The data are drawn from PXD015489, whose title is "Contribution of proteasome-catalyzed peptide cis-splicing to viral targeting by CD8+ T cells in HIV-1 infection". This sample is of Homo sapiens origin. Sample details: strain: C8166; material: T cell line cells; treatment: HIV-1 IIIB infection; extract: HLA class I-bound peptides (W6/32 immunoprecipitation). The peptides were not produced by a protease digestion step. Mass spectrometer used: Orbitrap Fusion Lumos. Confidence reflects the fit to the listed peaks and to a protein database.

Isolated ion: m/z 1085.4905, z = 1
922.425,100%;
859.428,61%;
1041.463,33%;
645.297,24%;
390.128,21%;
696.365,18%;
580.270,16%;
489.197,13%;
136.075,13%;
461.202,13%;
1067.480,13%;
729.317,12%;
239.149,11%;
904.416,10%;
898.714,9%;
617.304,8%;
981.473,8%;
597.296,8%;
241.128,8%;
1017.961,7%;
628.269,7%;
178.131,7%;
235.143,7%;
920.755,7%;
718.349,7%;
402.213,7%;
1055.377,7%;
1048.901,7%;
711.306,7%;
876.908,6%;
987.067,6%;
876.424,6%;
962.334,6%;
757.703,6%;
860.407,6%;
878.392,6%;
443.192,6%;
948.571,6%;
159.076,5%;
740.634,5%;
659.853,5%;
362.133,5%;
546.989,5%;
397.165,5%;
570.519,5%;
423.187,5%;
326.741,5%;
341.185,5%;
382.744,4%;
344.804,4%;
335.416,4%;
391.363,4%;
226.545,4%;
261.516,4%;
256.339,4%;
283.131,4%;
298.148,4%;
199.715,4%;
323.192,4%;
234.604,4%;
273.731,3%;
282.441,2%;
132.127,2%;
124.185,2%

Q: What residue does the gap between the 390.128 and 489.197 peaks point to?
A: The distance between the peaks is 99.069, which fits the residue mass of valine (V), 99.068.

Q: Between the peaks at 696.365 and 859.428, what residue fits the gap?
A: Gap of 163.063 observed, consistent with residue mass 163.063 for tyrosine (Y).

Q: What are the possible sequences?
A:
1. (pyro)-QDYVRTGTY - almost certain

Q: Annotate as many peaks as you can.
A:
mz,ion
136.075,imm. Y
283.131,y2
362.133,a3
390.128,b3
423.187,y4-H2O
461.202,a4
489.197,b4
580.270,y5-NH3
597.296,y5
617.304,a5
628.269,b5-NH3
645.297,b5
696.365,y6
729.317,b6-NH3
859.428,y7
876.424,a8
904.416,b8
1067.480,prec-H2O

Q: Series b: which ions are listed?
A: b3, b4, b5 and b8.

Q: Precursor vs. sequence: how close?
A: Compared with the calculated m/z (1085.4898), the error amounts to +0.6 ppm.

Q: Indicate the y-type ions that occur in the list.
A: y2, y5, y6 and y7.

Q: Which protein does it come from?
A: Histone-arginine methyltransferase CARM1 (CARM1, Q86X55), residues 164 to 172.